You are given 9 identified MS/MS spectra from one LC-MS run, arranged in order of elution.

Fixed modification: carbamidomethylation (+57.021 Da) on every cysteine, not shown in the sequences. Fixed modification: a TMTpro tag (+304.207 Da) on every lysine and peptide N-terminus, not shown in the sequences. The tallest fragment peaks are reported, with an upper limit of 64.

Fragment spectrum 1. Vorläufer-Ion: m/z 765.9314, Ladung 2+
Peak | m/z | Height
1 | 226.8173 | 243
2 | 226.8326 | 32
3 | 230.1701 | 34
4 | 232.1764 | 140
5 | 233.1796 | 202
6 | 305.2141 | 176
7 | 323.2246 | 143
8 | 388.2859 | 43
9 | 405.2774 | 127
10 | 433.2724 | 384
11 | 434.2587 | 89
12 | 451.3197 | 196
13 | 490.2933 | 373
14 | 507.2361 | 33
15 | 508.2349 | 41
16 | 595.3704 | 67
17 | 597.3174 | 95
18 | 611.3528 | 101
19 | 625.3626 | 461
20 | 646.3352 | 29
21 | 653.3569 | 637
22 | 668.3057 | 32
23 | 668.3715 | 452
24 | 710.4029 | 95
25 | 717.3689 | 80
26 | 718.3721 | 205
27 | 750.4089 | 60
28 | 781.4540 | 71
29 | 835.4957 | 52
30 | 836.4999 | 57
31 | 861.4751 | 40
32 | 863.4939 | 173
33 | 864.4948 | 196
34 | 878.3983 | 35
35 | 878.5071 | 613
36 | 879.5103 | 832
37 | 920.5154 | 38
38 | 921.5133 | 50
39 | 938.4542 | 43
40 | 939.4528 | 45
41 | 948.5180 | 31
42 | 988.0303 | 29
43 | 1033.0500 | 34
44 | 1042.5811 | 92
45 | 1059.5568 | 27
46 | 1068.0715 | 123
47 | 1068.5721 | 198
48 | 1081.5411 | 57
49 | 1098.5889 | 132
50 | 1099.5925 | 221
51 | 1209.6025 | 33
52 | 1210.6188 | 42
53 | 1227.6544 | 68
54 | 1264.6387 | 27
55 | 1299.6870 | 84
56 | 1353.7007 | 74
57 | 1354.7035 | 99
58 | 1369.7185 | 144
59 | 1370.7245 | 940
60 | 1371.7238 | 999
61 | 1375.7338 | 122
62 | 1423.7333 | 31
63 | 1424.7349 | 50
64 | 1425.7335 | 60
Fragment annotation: 653.3569 -> b3, 878.5071 -> y5, 625.3626 -> a3, 668.3715 -> y3, 433.2724 -> b1, 490.2933 -> b2, 451.3197 -> y1, 305.2141 -> cleaved tag, 863.4939 -> b5, 1098.5889 -> y7, 405.2774 -> a1, 611.3528 -> y2, 781.4540 -> y4, 750.4089 -> b4, 835.4957 -> a5, 861.4751 -> y5-17, 920.5154 -> b6
Proposed sequence: QGYPIGCK
Confidence in the match: 99%
Competing matches: none

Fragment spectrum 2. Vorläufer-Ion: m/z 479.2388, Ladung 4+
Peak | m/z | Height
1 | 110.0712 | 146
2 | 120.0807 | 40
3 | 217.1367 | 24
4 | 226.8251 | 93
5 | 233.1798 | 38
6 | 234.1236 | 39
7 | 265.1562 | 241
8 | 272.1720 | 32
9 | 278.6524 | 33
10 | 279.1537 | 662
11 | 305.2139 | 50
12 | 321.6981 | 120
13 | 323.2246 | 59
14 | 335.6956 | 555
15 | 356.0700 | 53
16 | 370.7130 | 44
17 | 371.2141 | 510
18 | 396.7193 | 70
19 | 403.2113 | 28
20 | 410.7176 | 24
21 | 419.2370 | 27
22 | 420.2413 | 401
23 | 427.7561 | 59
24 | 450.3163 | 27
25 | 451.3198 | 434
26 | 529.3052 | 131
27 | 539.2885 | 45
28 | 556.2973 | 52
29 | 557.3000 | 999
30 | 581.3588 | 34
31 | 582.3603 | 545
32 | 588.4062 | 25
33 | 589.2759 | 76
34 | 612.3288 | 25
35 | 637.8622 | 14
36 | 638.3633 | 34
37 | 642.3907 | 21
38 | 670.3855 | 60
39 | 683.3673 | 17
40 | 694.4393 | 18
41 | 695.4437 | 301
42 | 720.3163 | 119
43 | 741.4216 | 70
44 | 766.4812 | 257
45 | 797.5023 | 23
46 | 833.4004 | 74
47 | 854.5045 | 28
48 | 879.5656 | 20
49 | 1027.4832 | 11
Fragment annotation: 110.0712 -> imm. H, 720.3163 -> y6, 589.2759 -> y5, 833.4004 -> y7, 305.2139 -> cleaved tag, 120.0807 -> imm. F, 272.1720 -> y2, 403.2113 -> y3, 1027.4832 -> y9
Proposed sequence: NFASYGHLMGEMPR
Confidence in the match: 90%
Competing matches: none
Further peaks fit a co-eluting peptide: DHLALMK/3 at m/z 479.29, with 451.3198 -> y1, 557.3000 -> b2, 582.3603 -> y2, 670.3855 -> b3, 695.4437 -> y3, 741.4216 -> b4, 766.4812 -> y4, 854.5045 -> b5, 879.5656 -> y5

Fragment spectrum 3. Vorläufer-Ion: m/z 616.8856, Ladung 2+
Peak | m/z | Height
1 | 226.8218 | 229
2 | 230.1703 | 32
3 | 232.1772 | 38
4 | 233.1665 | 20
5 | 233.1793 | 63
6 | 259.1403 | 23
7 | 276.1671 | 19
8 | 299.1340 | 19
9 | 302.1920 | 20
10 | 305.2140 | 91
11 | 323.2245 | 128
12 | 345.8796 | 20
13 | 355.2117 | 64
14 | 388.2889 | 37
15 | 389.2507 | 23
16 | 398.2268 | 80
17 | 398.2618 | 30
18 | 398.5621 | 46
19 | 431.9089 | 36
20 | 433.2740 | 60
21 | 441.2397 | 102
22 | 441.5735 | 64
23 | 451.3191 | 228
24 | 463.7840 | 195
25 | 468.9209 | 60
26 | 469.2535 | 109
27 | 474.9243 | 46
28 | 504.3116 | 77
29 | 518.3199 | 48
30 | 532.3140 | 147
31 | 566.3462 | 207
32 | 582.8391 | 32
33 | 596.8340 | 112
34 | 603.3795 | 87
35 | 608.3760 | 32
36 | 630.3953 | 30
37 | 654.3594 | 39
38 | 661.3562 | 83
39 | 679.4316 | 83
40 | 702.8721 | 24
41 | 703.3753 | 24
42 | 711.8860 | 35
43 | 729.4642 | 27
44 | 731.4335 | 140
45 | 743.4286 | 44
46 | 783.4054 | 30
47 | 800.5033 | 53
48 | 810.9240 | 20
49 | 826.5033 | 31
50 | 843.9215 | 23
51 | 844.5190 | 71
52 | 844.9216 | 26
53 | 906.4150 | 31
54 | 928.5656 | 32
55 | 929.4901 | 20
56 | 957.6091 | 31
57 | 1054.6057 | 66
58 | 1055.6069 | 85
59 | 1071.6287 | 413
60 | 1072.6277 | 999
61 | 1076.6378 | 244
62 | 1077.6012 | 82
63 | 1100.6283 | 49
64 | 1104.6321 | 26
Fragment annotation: 731.4335 -> b4, 305.2140 -> cleaved tag, 603.3795 -> b3, 504.3116 -> b2, 844.5190 -> b5, 433.2740 -> b1, 800.5033 -> y7, 608.3760 -> prec-17^2, 957.6091 -> b6, 630.3953 -> y5, 729.4642 -> y6, 389.2507 -> y3, 259.1403 -> y2-17, 276.1671 -> y2
Proposed sequence: QAVQLLTR
Confidence in the match: 90%
Competing matches: none

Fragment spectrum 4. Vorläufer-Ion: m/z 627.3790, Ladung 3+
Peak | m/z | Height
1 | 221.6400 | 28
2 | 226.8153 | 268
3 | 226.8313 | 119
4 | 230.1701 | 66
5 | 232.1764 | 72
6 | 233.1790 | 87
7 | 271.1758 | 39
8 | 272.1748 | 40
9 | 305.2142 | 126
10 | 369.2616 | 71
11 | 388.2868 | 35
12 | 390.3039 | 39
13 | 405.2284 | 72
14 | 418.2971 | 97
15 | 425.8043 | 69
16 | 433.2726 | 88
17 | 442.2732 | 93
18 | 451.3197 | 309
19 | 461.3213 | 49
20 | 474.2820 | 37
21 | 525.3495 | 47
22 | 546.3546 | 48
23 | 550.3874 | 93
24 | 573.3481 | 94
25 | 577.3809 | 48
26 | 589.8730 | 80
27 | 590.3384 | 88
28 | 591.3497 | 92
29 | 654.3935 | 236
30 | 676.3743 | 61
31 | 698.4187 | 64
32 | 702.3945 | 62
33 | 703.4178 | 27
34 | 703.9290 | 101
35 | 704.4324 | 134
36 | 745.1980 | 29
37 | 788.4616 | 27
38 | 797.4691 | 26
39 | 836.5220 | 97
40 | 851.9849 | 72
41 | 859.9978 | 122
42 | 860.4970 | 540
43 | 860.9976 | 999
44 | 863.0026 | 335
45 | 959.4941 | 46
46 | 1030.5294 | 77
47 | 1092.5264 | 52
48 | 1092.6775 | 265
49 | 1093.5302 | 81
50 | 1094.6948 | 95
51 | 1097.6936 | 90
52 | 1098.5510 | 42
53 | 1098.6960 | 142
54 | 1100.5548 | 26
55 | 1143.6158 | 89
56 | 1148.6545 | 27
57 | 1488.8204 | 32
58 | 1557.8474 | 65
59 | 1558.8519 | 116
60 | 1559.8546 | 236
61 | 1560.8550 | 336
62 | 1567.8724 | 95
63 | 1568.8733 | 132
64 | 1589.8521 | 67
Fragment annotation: 654.3935 -> b6^2, 704.4324 -> b7^2 isotope, 305.2142 -> cleaved tag, 703.9290 -> b7^2, 573.3481 -> y4, 1143.6158 -> y9, 589.8730 -> b5^2, 1030.5294 -> y8, 369.2616 -> b1^2, 425.8043 -> b2^2, 702.3945 -> y5, 461.3213 -> b3^2, 525.3495 -> b4^2, 959.4941 -> y7, 271.1758 -> y2-17, 474.2820 -> y3, 788.4616 -> b8-17^2
Proposed sequence: KLAQEEVWIR
Confidence in the match: 99%
Competing matches: none

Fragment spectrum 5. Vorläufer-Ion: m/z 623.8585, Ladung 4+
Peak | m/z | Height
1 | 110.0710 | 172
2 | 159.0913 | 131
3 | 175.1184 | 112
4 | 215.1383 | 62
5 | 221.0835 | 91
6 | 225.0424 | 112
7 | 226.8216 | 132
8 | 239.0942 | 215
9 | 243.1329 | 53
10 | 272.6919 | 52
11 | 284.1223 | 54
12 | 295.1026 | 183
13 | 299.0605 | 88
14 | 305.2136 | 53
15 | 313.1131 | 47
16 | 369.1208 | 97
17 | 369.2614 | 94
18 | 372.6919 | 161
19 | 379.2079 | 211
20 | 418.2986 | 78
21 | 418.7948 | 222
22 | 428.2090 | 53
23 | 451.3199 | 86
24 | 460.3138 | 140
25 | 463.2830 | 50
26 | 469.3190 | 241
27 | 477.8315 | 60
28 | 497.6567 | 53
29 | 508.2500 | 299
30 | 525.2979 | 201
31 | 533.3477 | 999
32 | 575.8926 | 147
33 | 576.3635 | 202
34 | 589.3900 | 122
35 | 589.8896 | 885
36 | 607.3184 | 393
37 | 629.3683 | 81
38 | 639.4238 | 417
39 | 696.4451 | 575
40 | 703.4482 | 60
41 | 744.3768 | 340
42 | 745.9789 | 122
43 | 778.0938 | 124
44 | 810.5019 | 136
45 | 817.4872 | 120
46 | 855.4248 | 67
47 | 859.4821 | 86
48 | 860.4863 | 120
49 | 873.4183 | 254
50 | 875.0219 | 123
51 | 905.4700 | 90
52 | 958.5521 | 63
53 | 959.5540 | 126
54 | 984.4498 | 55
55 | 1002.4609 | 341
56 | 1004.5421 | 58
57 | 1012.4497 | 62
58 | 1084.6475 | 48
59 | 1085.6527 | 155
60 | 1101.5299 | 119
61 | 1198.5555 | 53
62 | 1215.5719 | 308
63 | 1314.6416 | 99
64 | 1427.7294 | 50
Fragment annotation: 533.3477 -> b4^2, 589.8896 -> b5^2, 696.4451 -> b7^2, 639.4238 -> b6^2, 607.3184 -> y5, 1002.4609 -> y8, 744.3768 -> y6, 1215.5719 -> y10, 508.2500 -> y4, 873.4183 -> y7, 469.3190 -> b3^2, 418.7948 -> b2^2, 379.2079 -> y3, 110.0710 -> imm. H, 372.6919 -> y6^2, 460.3138 -> b3-18^2, 810.5019 -> b9^2, 875.0219 -> b10^2, 745.9789 -> b8^2, 1101.5299 -> y9, 175.1184 -> y1, 1314.6416 -> y11, 369.2614 -> b1^2, 629.3683 -> b11^3, 984.4498 -> y8-18, 428.2090 -> y7-18^2, 1198.5555 -> y10-17, 305.2136 -> cleaved tag, 1427.7294 -> y12
Proposed sequence: KVTQLVNVEEHVEGFR
Confidence in the match: 99%
Competing matches: none

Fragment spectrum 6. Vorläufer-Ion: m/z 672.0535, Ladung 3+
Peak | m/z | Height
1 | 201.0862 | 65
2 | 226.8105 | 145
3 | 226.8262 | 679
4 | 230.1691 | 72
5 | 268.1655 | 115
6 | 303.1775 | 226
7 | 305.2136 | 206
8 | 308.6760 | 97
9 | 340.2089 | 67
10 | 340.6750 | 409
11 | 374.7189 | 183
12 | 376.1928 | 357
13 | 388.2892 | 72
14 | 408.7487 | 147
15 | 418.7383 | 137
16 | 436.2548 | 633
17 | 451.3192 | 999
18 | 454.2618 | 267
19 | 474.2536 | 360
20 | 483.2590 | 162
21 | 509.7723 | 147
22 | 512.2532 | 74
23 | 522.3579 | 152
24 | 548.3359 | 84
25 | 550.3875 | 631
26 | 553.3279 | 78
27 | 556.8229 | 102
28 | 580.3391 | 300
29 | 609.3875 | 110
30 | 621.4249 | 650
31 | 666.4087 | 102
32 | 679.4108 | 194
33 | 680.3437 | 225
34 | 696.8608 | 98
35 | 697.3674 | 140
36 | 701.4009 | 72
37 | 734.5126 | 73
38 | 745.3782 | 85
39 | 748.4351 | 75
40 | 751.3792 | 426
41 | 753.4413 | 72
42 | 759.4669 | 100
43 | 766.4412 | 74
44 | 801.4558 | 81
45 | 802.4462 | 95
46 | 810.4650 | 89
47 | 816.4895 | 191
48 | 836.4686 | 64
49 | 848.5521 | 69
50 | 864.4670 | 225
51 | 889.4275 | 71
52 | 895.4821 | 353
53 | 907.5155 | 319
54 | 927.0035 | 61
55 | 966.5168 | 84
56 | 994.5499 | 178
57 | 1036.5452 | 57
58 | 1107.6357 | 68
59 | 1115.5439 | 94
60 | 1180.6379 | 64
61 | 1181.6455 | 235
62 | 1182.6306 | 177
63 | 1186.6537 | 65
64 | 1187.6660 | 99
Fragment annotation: 451.3192 -> y1, 895.4821 -> b6, 907.5155 -> y7, 580.3391 -> b3, 454.2618 -> y7^2, 305.2136 -> cleaved tag, 679.4108 -> b4, 994.5499 -> b7, 522.3579 -> y2, 268.1655 -> int(LPG), 609.3875 -> y3, 666.4087 -> y4, 810.4650 -> y6, 748.4351 -> b5-18, 766.4412 -> b5, 753.4413 -> y5, 1107.6357 -> b8
Proposed sequence: GAFVSEVLPGSGSAK
Confidence in the match: 99%
Competing matches: none

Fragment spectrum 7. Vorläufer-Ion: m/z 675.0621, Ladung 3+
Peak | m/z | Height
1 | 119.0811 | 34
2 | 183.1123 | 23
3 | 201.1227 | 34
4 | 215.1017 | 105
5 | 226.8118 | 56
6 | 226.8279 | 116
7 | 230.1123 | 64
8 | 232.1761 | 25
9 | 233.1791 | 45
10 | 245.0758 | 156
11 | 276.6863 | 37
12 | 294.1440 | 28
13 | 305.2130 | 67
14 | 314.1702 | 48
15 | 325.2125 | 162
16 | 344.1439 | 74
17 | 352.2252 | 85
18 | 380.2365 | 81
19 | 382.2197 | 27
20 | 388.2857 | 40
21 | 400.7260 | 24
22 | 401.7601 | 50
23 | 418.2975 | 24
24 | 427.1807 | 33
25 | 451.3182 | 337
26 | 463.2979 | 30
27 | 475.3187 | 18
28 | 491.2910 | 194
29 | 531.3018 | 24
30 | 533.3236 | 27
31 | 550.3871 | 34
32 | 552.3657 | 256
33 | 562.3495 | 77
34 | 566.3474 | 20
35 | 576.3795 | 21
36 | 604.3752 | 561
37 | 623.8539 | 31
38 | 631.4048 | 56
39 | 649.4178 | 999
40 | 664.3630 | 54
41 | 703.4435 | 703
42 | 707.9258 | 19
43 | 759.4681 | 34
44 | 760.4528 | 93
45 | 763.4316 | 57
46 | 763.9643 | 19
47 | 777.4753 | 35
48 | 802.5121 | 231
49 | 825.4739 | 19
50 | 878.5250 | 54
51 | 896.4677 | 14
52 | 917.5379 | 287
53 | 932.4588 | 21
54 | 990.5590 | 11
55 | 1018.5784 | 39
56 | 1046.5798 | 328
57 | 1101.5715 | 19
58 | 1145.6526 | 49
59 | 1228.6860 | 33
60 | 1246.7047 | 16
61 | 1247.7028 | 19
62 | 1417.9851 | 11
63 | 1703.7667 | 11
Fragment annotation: 649.4178 -> y3, 703.4435 -> b3, 604.3752 -> b2, 451.3182 -> y1, 1046.5798 -> b6, 917.5379 -> b5, 552.3657 -> y2, 802.5121 -> b4, 491.2910 -> b1, 325.2125 -> y3^2, 245.0758 -> int(DE), 215.1017 -> int(VD), 760.4528 -> y4-17, 380.2365 -> y4-18^2, 344.1439 -> int(VDE), 305.2130 -> cleaved tag, 230.1123 -> int(TQ), 631.4048 -> y3-18, 878.5250 -> y5, 1145.6526 -> b7, 314.1702 -> int(VVD), 1018.5784 -> a6, 276.6863 -> y2^2, 777.4753 -> y4, 201.1227 -> int(VT), 759.4681 -> y4-18, 1228.6860 -> b8-18, 463.2979 -> a1, 183.1123 -> int(VT-18), 576.3795 -> a2, 1247.7028 -> b8 isotope, 1246.7047 -> b8
Proposed sequence: WLVVDEVTQPTK
Confidence in the match: 99%
Competing matches: none

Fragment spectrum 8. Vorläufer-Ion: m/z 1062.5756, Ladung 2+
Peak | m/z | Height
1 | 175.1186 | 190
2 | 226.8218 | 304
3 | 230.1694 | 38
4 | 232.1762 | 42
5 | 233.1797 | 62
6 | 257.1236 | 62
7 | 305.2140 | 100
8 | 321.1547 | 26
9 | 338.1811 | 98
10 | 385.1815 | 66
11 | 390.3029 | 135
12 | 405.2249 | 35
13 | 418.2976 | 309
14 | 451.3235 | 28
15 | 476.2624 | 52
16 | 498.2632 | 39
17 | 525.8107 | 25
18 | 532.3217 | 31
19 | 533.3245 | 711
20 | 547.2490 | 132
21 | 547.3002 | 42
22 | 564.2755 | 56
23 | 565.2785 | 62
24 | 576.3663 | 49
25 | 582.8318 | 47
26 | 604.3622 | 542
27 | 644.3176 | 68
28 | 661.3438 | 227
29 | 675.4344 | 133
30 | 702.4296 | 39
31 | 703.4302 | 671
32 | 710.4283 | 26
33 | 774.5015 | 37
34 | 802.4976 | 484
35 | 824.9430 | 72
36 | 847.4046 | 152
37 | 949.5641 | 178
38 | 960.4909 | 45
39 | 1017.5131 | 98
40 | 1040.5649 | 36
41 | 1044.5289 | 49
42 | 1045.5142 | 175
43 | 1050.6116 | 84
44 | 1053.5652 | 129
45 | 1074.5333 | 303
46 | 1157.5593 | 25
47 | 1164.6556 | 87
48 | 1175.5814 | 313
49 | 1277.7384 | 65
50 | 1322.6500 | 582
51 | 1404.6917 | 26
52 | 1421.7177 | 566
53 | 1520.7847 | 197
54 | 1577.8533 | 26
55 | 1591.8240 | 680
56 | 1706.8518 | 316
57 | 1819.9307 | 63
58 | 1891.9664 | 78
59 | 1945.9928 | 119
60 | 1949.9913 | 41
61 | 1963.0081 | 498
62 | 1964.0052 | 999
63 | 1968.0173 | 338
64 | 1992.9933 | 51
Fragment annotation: 533.3245 -> b2, 1591.8240 -> y16, 703.4302 -> b4, 1322.6500 -> y13, 1421.7177 -> y14, 604.3622 -> b3, 802.4976 -> b5, 1706.8518 -> y17, 1175.5814 -> y12, 418.2976 -> b1, 1074.5333 -> y11, 661.3438 -> y6, 1520.7847 -> y15, 175.1186 -> y1, 949.5641 -> b6, 847.4046 -> y8, 390.3029 -> a1, 675.4344 -> a4, 1053.5652 -> prec-18^2, 305.2140 -> cleaved tag, 1017.5131 -> y10, 1164.6556 -> b9, 1050.6116 -> b7, 644.3176 -> y6-17, 1277.7384 -> b10, 257.1236 -> int(NAA), 476.2624 -> y4, 576.3663 -> a3, 960.4909 -> y9, 547.3002 -> y5, 774.5015 -> a5, 405.2249 -> y3, 1577.8533 -> b13, 1404.6917 -> y14-17
Proposed sequence: LDAVVFTGGIGENAAMVR
Confidence in the match: 99%
Competing matches: none

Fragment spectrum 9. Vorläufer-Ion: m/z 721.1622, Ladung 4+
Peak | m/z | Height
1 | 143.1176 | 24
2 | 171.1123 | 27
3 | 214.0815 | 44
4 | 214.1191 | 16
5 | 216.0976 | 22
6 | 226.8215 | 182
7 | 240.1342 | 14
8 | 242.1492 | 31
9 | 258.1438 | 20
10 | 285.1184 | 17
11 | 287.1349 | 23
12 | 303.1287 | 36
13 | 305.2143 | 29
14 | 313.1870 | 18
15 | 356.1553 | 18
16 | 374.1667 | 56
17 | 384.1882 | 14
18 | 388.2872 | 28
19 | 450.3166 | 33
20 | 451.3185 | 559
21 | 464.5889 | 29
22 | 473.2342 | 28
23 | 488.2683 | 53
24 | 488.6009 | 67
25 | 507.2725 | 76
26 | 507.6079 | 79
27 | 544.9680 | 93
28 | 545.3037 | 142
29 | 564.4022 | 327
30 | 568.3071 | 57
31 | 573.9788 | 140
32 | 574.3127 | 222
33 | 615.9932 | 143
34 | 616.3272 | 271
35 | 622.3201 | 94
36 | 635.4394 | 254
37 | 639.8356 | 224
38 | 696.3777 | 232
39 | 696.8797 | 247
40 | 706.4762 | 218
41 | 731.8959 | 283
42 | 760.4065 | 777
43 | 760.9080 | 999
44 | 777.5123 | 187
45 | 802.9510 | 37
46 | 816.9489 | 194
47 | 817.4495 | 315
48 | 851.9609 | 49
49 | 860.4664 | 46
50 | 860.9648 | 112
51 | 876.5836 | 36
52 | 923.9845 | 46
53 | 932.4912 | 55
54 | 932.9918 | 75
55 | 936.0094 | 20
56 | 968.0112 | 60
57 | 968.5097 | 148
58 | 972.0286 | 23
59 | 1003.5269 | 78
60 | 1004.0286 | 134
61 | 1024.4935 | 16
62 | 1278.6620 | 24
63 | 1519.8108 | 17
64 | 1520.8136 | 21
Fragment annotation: 760.9080 -> b11^2 isotope, 760.4065 -> b11^2, 451.3185 -> y1, 564.4022 -> y2, 817.4495 -> b12^2 isotope, 731.8959 -> b10^2, 635.4394 -> y3, 696.8797 -> b9^2 isotope, 696.3777 -> b9^2, 639.8356 -> b8^2, 706.4762 -> y4, 816.9489 -> b12^2, 777.5123 -> y5, 1004.0286 -> b17^2 isotope, 1003.5269 -> b17^2, 932.9918 -> b15^2 isotope, 968.0112 -> b16^2, 932.4912 -> b15^2, 860.4664 -> b13^2, 923.9845 -> b15-17^2, 876.5836 -> y6, 303.1287 -> int(SSGA), 242.1492 -> int(LAG), 305.2143 -> cleaved tag, 171.1123 -> int(GI), 1278.6620 -> b8, 143.1176 -> int(GI-28), 287.1349 -> int(SGAA), 216.0976 -> int(SGA), 1520.8136 -> b11 isotope, 258.1438 -> int(GIS), 313.1870 -> int(AAVA), 1519.8108 -> b11, 214.1191 -> int(AAA), 240.1342 -> int(GIS-18)
Proposed sequence: RLM[+15.9949]EEEGILAGISSGAAVAAALK
Confidence in the match: 99%
Competing matches: none

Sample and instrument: Protein cleavage by trypsin. MS/MS acquired on Orbitrap Fusion Lumos.